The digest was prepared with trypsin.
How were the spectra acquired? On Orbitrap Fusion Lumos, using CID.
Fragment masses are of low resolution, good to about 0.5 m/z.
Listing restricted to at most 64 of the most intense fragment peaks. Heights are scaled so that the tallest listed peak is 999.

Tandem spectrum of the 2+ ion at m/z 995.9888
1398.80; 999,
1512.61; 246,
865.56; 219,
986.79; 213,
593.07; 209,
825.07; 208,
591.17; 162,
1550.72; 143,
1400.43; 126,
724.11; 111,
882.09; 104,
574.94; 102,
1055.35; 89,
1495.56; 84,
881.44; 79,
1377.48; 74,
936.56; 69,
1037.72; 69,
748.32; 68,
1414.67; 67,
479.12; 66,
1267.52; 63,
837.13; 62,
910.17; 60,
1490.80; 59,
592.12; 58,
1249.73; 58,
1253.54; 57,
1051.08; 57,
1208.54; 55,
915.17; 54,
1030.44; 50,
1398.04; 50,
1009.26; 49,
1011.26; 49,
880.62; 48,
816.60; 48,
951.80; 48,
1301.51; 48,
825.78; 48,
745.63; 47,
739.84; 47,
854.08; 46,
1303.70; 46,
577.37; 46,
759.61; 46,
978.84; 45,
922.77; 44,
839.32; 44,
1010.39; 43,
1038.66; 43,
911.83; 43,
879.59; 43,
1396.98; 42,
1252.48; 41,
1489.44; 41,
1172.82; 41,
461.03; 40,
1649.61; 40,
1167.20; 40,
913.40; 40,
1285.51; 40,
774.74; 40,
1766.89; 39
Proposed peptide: EVLHNPSYDVLFAEETK
Confidence in the match: very high, 99%
Other possibilities: none in contention
Intensity explained: 52%
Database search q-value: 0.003
Stretches of unproven order: E1-V2, S7-D9, A13-K17
Fragment ions: {"y12": 1398.80, "y13": 1512.61, "precursor-H2O^2": 986.79, "b5": 593.07, "y14^2": 825.07, "y6": 724.11, "y15^2": 882.09, "b5-H2O": 574.94, "b9": 1055.35, "y13-NH3": 1495.56, "y8": 936.56, "b12": 1414.67, "b4": 479.12, "b11": 1267.52, "y7": 837.13, "y11": 1301.51, "y5": 577.37, "b4-H2O": 461.03, "y14": 1649.61}